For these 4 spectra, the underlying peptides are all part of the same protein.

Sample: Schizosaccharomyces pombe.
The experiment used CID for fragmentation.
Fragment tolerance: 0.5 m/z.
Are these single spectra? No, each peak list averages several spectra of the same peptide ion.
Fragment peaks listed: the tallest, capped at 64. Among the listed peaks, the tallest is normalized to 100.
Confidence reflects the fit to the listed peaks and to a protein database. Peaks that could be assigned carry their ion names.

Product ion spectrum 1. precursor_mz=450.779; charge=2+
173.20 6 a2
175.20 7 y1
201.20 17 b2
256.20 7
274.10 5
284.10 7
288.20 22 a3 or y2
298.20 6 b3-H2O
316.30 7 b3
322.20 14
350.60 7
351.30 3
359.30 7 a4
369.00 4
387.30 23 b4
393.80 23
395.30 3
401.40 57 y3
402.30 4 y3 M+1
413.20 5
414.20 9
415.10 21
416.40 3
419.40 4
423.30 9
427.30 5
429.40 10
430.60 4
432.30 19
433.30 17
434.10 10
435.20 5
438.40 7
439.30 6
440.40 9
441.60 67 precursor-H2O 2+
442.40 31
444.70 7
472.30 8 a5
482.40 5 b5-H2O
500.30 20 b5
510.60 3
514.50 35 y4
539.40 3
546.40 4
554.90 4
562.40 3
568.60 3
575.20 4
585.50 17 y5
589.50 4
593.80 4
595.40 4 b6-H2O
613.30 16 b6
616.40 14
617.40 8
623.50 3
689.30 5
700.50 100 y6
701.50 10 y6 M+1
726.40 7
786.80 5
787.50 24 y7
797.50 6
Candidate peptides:
1. ISDAILLR (confidence 0.99)

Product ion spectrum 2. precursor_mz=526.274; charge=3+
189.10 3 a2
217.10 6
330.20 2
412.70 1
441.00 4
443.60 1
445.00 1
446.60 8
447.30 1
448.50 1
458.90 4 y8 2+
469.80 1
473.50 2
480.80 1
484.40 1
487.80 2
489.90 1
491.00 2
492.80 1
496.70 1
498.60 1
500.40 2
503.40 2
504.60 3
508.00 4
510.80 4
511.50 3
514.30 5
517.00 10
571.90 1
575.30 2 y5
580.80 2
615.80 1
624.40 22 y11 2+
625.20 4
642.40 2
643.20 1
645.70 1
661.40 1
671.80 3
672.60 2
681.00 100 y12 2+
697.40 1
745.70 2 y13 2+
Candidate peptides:
1. SELSEDNKVELVSK (confidence 0.99)

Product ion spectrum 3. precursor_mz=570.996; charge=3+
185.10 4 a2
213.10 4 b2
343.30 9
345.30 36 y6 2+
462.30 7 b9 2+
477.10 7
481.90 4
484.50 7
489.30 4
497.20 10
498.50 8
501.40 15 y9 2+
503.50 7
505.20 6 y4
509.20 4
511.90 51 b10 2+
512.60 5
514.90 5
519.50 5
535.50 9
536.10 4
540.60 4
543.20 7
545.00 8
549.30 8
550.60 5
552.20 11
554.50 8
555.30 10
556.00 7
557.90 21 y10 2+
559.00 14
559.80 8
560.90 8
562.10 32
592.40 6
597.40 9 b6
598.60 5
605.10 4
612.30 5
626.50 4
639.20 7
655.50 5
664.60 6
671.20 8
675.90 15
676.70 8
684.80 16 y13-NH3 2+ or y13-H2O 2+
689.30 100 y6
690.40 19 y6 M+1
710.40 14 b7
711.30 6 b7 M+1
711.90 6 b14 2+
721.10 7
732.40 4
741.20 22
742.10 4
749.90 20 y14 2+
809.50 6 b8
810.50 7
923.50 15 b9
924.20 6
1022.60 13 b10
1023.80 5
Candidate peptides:
1. LVLASIIVNVPSSENR (confidence 0.99)

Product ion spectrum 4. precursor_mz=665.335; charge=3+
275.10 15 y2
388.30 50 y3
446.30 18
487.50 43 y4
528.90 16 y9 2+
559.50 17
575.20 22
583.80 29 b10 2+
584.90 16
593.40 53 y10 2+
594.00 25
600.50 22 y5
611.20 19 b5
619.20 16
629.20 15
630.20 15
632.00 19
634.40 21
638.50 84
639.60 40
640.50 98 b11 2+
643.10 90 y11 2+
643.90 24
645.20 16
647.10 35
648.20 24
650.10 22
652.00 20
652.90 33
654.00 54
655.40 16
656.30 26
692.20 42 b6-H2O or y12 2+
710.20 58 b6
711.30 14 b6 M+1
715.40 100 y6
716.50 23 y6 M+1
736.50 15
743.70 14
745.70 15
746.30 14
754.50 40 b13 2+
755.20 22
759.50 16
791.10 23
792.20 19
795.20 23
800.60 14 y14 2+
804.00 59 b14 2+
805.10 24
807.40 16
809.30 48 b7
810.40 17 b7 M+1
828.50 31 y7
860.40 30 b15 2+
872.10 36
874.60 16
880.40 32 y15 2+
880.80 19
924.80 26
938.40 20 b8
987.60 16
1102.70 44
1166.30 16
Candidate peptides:
1. SFC(+57.02)SEVVENNLDLVLQK (confidence 0.99)

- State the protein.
  Uncharacterized protein C14G10.02 (SPCC14G10.02, O74415).